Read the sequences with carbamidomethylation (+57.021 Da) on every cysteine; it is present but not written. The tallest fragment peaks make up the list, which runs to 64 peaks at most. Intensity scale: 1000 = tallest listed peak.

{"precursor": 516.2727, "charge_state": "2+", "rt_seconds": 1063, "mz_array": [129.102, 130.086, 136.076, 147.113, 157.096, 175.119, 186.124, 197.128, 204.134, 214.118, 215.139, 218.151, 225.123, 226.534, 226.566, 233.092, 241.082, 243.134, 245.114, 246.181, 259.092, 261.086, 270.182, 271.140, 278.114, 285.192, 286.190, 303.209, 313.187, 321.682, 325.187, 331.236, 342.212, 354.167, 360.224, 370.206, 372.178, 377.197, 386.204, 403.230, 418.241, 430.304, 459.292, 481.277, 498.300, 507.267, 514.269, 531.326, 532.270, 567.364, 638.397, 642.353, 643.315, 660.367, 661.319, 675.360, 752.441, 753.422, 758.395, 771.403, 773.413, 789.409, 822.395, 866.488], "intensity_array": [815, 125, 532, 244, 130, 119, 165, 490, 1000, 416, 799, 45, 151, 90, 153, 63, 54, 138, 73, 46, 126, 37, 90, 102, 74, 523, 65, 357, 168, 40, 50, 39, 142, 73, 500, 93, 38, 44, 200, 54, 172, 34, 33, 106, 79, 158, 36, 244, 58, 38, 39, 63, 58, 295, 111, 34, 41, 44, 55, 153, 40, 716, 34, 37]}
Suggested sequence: EIEEIDRK
Est. probability: 99%
Modified residues: none; Precursor mass error: +1.3 ppm; Explained intensity: 40%; Backbone bonds with an ion: 5 of 7; Protein: PAS domain S-box (Ferpe_1899, H9UEK5); Protein positions: 58-65; Neutral mass: 1030.531 Da; Peptide ends: one end was not made by the enzyme; Residues whose order the peaks leave open: E1-I2, D6-R7
Peak annotations:
m/z 147.113: y1
m/z 418.241: y3
m/z 531.326: y4
m/z 660.367: y5
m/z 789.409: y6
m/z 243.134: b2
m/z 372.178: b3
m/z 129.102: y1-H2O
m/z 130.086: y1-NH3
m/z 286.190: y2-NH3
m/z 642.353: y5-H2O
m/z 321.682: y5-H2O²⁺
m/z 771.403: y6-H2O
m/z 386.204: y6-H2O²⁺
m/z 225.123: b2-H2O
m/z 354.167: b3-H2O
m/z 215.139: a2
m/z 507.267: p-H2O²⁺

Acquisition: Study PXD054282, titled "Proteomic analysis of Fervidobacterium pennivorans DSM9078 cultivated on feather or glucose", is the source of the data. The specimen is from Fervidobacterium pennivorans DSM 9078. The sample: strain: DSM 9078; genome: CP003260. Enzyme: trypsin. Analysis was carried out on Orbitrap Exploris 480.